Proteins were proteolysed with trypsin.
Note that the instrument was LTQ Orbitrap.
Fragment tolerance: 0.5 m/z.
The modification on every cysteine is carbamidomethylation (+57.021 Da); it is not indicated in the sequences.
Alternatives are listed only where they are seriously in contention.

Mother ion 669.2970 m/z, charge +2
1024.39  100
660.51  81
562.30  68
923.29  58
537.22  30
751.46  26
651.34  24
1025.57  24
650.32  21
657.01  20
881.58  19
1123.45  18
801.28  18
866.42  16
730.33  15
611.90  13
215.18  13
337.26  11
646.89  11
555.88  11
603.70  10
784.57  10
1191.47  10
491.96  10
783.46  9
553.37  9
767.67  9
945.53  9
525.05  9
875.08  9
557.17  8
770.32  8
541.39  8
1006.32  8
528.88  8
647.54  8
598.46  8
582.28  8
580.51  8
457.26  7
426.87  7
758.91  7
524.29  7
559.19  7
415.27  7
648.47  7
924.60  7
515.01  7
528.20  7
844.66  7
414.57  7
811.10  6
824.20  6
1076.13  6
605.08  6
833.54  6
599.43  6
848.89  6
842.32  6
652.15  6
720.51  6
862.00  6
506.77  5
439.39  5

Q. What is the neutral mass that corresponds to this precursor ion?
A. M = (m/z − 1.00728) × 2 = 1336.579 Da.

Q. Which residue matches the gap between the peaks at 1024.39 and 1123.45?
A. Taking the difference yields 99.06, in agreement with valine (V), residue mass 99.07.

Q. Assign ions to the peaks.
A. 215.18: b2, 415.27: b4, 537.22: y4, 553.37: y10-H2O^2+, 559.19: a6, 562.30: y10^2+, 611.90: y11^2+, 650.32: y5, 660.51: parent-H2O^2+, 751.46: y6, 783.46: b8-H2O, 801.28: b8, 866.42: y7, 923.29: y8, 1024.39: y9, 1025.57: y9 iso1, 1123.45: y10, 1191.47: b11

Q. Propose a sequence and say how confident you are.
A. DVVTGDTLCDDK
ID confidence: very strong

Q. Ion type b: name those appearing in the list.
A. b2, b4, b8 and b11.

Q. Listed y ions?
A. y4, y5, y6, y7, y8, y9, y10 and y11.

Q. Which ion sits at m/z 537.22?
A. That peak, m/z 537.22, is y4: the last 4 residues (CDDK), charge 1+.

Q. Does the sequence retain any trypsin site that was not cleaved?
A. No missed cleavages.